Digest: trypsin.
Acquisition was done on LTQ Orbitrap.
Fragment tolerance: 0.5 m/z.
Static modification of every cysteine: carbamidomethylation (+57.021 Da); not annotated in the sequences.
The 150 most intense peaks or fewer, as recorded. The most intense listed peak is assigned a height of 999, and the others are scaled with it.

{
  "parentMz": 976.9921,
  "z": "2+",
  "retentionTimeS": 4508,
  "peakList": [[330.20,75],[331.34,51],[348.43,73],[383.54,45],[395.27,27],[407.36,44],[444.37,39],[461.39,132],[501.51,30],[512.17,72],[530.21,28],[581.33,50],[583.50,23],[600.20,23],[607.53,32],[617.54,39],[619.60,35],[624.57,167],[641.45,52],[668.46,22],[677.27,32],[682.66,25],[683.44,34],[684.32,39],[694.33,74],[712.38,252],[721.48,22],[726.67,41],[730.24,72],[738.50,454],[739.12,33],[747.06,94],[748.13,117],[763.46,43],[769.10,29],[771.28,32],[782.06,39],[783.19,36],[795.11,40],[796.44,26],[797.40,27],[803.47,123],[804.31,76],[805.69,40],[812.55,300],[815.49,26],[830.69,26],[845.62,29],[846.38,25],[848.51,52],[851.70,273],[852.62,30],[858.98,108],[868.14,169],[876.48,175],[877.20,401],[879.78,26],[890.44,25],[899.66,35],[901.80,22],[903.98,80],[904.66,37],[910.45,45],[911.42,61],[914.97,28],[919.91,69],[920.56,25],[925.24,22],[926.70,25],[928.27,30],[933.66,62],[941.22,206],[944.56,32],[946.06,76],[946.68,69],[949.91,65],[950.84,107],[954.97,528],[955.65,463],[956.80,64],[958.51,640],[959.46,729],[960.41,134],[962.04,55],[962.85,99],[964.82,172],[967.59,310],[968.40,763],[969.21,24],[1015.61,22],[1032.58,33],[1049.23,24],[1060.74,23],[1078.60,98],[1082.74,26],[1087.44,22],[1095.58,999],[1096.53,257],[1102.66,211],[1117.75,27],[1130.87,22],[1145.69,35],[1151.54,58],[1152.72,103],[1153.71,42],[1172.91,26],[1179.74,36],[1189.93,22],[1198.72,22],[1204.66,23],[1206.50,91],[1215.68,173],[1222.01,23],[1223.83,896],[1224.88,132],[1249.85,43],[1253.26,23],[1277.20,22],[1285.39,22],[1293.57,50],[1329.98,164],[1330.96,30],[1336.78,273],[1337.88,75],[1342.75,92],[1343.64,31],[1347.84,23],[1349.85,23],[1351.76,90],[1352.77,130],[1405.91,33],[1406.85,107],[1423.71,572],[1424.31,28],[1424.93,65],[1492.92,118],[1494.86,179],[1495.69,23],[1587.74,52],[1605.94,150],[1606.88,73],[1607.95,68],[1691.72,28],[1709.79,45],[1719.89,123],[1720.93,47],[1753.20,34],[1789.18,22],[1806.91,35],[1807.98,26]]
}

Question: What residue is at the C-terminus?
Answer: Lysine (K)

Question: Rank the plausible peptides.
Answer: TVEEASLKDEINYLNSK, probability 99%

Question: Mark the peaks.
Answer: {"348.43": "y3", "461.39": "y4", "624.57": "y5", "738.50": "y6", "851.70": "y7", "1095.58": "y9", "1223.83": "y10", "1336.78": "y11", "1423.71": "y12", "1494.86": "y13", "748.13": "y13++", "812.55": "y14++", "877.20": "y15++", "530.21": "b5", "1102.66": "b10", "1215.68": "b11", "1329.98": "b12", "1492.92": "b13", "747.06": "b13++", "1605.94": "b14", "1719.89": "b15", "1806.91": "b16", "444.37": "y4-NH3", "721.48": "y6-NH3", "1078.60": "y9-NH3", "1405.91": "y12-H2O", "1406.85": "y12-NH3", "868.14": "y15-H2O++", "712.38": "b7-H2O", "955.65": "b9-H2O", "1198.72": "b11-NH3", "803.47": "b14++ or y14-H2O++", "968.40": "prec-H2O++", "852.62": "y7 isotope", "956.80": "b9-H2O isotope", "1096.53": "y9 isotope", "1224.88": "y10 isotope", "1330.96": "b12 isotope", "1337.88": "y11 isotope", "1495.69": "y13 isotope", "1720.93": "b15 isotope", "1807.98": "b16 isotope"}